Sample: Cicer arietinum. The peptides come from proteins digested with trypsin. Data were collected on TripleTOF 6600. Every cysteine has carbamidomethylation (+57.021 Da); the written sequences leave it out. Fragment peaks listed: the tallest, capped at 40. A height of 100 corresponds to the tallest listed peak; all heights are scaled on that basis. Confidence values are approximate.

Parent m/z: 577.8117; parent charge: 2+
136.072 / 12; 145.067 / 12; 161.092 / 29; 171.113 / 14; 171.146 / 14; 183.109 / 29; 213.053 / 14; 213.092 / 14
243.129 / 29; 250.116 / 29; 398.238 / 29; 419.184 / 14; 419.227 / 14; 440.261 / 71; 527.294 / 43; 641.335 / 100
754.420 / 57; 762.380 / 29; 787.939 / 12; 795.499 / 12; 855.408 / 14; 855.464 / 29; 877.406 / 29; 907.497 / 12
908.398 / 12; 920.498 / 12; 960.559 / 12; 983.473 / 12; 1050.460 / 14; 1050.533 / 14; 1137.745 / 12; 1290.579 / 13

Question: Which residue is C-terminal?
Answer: Residue: arginine (R).

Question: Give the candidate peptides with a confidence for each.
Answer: GLETLNSPPAR
Chance of being right: 99%

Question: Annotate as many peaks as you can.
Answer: 171.113 = b2, 419.227 = y8-H2O 2+, 440.261 = y4, 527.294 = y5, 641.335 = y6, 754.420 = y7, 855.464 = y8

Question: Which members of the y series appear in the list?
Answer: y4, y5, y6, y7 and y8.

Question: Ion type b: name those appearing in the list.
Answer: b2.